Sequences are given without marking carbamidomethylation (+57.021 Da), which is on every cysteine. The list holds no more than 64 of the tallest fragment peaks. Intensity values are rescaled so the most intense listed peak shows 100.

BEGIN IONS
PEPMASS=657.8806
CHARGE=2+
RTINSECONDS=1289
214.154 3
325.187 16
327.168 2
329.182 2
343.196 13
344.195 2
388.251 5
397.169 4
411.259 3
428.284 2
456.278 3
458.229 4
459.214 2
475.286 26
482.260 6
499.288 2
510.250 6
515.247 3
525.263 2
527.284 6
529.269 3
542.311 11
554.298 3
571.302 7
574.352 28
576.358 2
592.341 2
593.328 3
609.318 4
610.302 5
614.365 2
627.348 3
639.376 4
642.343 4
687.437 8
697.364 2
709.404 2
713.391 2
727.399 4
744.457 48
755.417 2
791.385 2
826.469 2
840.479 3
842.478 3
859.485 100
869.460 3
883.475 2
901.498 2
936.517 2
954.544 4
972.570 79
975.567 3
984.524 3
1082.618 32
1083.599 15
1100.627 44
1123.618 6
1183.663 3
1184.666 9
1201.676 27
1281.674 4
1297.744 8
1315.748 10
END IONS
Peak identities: 388.25 y4; 475.29 y5; 574.35 y6; 687.44 y7; 744.46 y8; 859.49 y9; 972.57 y10; 1100.63 y11; 1201.68 y12; 343.20 b3; 456.28 b4; 571.30 b5; 840.48 b8; 984.52 b10; 1082.62 y11-H2O; 1083.60 y11-NH3; 1183.66 y12-H2O; 592.34 y12-H2O^2; 325.19 b3-H2O; 428.28 a4; 329.18 SGLA internal
Rank 1: ITQIDGLVSGLAK (confidence 99%)
Elemental formula: C58H103N15O19
Theoretical neutral mass: 1313.7555 Da
Precursor error: -6.7 ppm
Explained intensity: 74%
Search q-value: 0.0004
Source protein: Methyl-accepting chemotaxis protein McpR, putative (CC_2810, Q9A4M0)
Protein's organism: Caulobacter vibrioides
Observed mass: 1313.747 Da
Residues whose order the peaks leave open: L11-K13

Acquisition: Proteolysis: trypsin. Tandem mass spectra were obtained on timsTOF Pro.